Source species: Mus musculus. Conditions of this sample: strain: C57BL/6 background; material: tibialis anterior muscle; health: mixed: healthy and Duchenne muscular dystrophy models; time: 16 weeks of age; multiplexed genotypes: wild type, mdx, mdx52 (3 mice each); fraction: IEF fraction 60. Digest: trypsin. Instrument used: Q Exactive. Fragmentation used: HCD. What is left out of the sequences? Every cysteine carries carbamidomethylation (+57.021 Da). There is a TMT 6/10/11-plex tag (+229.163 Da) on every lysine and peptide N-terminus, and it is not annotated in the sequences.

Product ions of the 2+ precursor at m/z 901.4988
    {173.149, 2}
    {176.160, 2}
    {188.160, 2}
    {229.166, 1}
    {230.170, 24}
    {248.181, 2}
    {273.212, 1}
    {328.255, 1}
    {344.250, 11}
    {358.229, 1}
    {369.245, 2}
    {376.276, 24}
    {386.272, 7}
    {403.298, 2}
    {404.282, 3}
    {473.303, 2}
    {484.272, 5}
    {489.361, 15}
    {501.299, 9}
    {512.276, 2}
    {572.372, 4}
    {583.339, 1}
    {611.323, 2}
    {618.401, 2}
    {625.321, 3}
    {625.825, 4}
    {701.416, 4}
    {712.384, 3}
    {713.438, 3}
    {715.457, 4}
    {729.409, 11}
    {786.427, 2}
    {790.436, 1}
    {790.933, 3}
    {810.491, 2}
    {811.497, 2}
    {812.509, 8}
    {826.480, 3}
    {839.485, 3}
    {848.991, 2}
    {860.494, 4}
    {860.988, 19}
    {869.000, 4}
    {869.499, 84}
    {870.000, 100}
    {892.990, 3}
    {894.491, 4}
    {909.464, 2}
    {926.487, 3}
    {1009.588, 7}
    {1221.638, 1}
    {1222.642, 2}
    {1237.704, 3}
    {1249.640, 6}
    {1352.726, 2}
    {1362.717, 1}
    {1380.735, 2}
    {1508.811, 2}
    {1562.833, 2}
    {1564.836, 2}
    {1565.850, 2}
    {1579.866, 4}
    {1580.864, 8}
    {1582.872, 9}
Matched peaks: 376.276: y1 +K | 489.361: y2 +I | 618.401: y3 +E | 715.457: y4 +P | 812.509: y5 +P | 386.272: b1 +R | 501.299: b2 +D | 729.409: b4 +VE | 786.427: b5 +G | 1009.588: y8-64 | 1237.704: y10-64 | 1352.726: y11-64 | 484.272: b2-17 | 583.339: b3-17 | 712.384: b4-17 | 926.487: b7-64 | 1249.640: b10-64 | 1362.717: b11-64 | 473.303: a2 | 572.372: a3 | 701.416: a4 | 869.499: precursor-64^2 | 892.990: precursor-17^2 | 230.170: tag ion | 870.000: precursor-64^2 iso1
Best hit: RDVEGM(ox)GPPEIK
Confidence: 0.99
Formula: C72[13C]8H134N18[15N]2O24S | Theoretical neutral mass: 1800.9810 Da | Explained intensity: 72% | Cleavages seen: 9 of 11 | Organism: Mus musculus | Precursor neutral mass: 1800.983 Da